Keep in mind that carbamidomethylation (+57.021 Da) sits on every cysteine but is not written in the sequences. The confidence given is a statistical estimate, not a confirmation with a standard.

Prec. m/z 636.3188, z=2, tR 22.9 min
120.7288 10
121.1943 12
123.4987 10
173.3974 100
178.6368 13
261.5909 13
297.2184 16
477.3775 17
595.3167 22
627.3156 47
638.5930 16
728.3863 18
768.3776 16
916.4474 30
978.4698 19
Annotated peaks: y5 627.3156, y8 916.4474
Leading candidate: QQVSTTM(+15.99)VFSK (tentative, 60%)

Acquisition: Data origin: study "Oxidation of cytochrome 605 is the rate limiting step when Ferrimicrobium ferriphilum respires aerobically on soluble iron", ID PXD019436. Sample from Ferrimicrobium acidiphilum DSM 19497. Sample conditions: run type: fraction series; strain: DSM 19497; material: cells; fraction: basic reverse phase fraction 08. Digestion protease: trypsin. Instrument: Orbitrap Fusion; fragmentation: HCD.